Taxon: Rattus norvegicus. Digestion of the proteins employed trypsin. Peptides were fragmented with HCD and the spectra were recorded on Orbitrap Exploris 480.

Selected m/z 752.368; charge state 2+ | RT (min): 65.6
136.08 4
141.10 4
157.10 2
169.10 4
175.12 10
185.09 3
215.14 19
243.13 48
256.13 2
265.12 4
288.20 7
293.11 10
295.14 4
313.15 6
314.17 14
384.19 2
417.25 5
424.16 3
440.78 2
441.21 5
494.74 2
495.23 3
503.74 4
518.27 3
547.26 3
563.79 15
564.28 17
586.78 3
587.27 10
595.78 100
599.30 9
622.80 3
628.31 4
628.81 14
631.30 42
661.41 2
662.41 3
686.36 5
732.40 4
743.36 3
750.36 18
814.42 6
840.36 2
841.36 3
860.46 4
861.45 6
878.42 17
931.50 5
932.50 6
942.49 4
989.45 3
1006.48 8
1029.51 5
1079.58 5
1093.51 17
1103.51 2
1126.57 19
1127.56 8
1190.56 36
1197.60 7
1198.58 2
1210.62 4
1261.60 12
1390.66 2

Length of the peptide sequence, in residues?
Length: 12 residues.

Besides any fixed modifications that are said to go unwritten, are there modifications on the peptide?
Yes, report oxidation on M9.

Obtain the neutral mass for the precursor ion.
Applying (m/z − 1.00728) × 2 yields 1502.721 Da.

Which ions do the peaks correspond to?
  175.12 y1 +R
  288.20 y2 +L
  417.25 y3 +E
  564.28 y4 +M(ox)
  750.36 y5 +W
  878.42 y6 +Q
  1006.48 y7 +Q
  503.74 y7(2+)
  1093.51 y8 +S
  547.26 y8(2+)
  1190.56 y9 +P
  595.78 y9(2+)
  1261.60 y10 +A
  631.30 y10(2+)
  243.13 b2 +LE
  314.17 b3 +A
  686.36 y5-CH4SO
  814.42 y6-CH4SO
  989.45 y7-NH3
  494.74 y7-H2O(2+)
  495.23 y7-NH3(2+)
  1029.51 y8-CH4SO
  1126.57 y9-CH4SO
  563.79 y9-CH4SO(2+)
  586.78 y9-H2O(2+)
  587.27 y9-NH3(2+)
  1197.60 y10-CH4SO
  599.30 y10-CH4SO(2+)
  215.14 a2
  743.36 precursor-H2O(2+)
  141.10 int. AP-CO
  157.10 int. PS-CO
  169.10 int. AP
  185.09 int. PS
  256.13 int. APS
  295.14 int. PSQ-H2O
  313.15 int. PSQ
  384.19 int. APSQ
  441.21 int. PSQQ

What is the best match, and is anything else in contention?
LEAPSQQWM(ox)ELR
Reliability: confident
Probable co-eluting peptide: YEMFAQTLQQSR/2 at m/z 751.36, with b2 293.11, y4 518.27, y6 732.40, y7 860.46, y8 931.50